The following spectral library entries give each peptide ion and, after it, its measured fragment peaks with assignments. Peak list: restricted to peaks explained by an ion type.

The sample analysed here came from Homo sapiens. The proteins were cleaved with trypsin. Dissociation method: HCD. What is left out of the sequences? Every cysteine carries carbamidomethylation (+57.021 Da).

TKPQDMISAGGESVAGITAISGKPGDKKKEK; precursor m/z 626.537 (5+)
230.149/22.2 "b2",
244.092/17.7 "int. GGE",
258.144/7.8 "y2-H2O",
341.146/28.9 "int. PQD",
472.186/18.1 "int. PQDM",
570.283/18.4 "b5",
585.270/19.3 "int. PQDMI",
601.349/25.8 "y11++",
657.889/16.9 "y12++",
660.442/11.0 "y5",
693.409/30.4 "y13++",
701.328/35.5 "b6",
743.931/73.5 "y14++",
800.464/16.9 "y15++",
828.983/58.8 "y16++",
864.504/100.0 "y17++",
901.438/7.8 "b8",
929.540/55.2 "y8",
957.542/30.9 "y19++",
1114.646/14.3 "y10",
1201.681/21.0 "y11"
ID confidence: 99%

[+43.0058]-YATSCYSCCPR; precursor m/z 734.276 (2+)
112.087/5.2 "immonium R-NH3",
133.043/23.8 "immonium C(cam)",
136.076/75.1 "immonium Y",
145.097/4.9 "int. AT-CO",
155.082/5.3 "int. AT-H2O",
173.093/5.9 "int. AT",
175.119/40.0 "y1",
179.081/70.3 "a1",
207.076/90.3 "b1",
248.071/13.5 "int. SC",
255.146/7.0 "y2-NH3",
272.171/38.4 "y2",
278.113/50.3 "b2",
361.151/22.5 "b3-H2O",
379.163/20.8 "b3",
415.177/5.5 "y3-NH3",
432.204/19.2 "y3",
448.184/14.4 "b4-H2O",
592.230/30.8 "y4",
679.266/90.7 "y5",
842.327/81.0 "y6",
1002.354/79.5 "y7",
1089.383/100.0 "y8",
1190.431/51.4 "y9",
1261.474/34.4 "y10"
ID confidence: 99%

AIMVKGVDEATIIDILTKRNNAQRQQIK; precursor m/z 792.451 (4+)
228.170/10.9 "int. VK",
260.196/8.2 "y2",
316.168/32.8 "b3",
549.289/8.7 "b11-H2O++",
558.293/10.8 "b11++",
647.045/11.6 "y16+++",
742.917/19.8 "y12++",
796.450/10.6 "b8-H2O",
799.468/31.5 "y13++",
814.458/25.9 "b8",
856.008/50.3 "y14++",
905.007/14.3 "y15-NH3++",
913.523/94.1 "y15++",
918.186/26.0 "y24+++",
918.519/49.0 "y24+++ 13C",
943.485/10.7 "b9",
961.550/12.0 "y16-NH3++",
970.058/100.0 "y16++",
1014.527/12.8 "b10",
1026.607/27.8 "y17++",
1027.105/40.9 "y17++ 13C",
1077.129/30.2 "y18++",
1097.562/23.2 "b11-H2O",
1112.641/12.9 "y19++",
1115.571/24.8 "b11",
1139.633/11.8 "b21-H2O++",
1211.651/9.0 "b12-NH3",
1234.681/17.1 "y21++",
1312.733/12.8 "y23++"
ID confidence: 99%

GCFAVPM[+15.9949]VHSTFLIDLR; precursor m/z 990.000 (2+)
175.119/22.7 "y1",
197.128/10.3 "int. VP",
201.124/5.5 "int. ID-CO",
218.059/31.8 "b2",
219.113/11.6 "int. FA",
229.118/4.0 "int. ID",
245.096/15.3 "int. PM[+15.9949]",
288.203/100.0 "y2",
344.164/10.4 "int. VPM[+15.9949]",
365.127/53.7 "b3",
379.141/8.3 "int. CFA",
403.231/3.9 "y3",
408.169/18.1 "a4",
436.164/46.4 "b4",
507.239/11.9 "a5",
535.236/4.4 "b5",
690.883/10.9 "y12-CH4SO++",
722.881/13.2 "y12++",
877.517/8.7 "y7",
964.540/21.1 "y8",
1101.622/19.2 "y9",
1200.664/10.2 "y10",
1380.764/71.0 "y12-CH4SO",
1444.755/25.7 "y12"
ID confidence: 99%